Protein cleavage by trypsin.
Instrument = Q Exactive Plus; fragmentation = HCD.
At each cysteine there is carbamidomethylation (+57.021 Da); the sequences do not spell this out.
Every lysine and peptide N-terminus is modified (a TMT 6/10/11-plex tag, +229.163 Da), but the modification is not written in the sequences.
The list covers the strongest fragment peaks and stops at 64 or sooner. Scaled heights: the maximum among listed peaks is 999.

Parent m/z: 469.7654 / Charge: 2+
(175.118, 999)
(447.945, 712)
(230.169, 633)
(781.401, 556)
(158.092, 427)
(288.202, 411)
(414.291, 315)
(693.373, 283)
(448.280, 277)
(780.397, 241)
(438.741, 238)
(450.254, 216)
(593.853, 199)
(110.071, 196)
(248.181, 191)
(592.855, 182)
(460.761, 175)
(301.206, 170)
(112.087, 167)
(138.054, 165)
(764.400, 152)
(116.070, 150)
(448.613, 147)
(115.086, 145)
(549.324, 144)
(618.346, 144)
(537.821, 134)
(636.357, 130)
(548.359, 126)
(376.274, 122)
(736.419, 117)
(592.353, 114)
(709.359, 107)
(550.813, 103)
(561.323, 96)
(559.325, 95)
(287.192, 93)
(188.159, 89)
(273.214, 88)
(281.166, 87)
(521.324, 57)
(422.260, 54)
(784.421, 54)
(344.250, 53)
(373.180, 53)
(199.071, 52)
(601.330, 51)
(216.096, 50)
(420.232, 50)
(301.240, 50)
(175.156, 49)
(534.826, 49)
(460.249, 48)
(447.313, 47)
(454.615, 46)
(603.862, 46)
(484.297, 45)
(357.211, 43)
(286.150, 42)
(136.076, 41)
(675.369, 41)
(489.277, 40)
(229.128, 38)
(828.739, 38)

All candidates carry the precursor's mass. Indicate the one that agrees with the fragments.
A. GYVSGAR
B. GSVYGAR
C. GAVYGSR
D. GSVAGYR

A: GYVSGAR. Matches (b and y ions) = 8 for A, 5 for B, 3 for C and 3 for D.

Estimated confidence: 98%
Peak assignments: 175.118 y1, 489.277 y5, 287.192 b1, 450.254 b2, 549.324 b3, 636.357 b4, 693.373 b5, 764.400 b6, 158.092 y1-17, 229.128 y2-17, 286.150 y3-17, 373.180 y4-17, 618.346 b4-18, 675.369 b5-18, 422.260 a2, 521.324 a3, 736.419 a6, 460.761 precursor-18^2+, 216.096 int. SGA, 112.087 Imm-R-17, 136.076 Imm-Y, 230.169 cleaved tag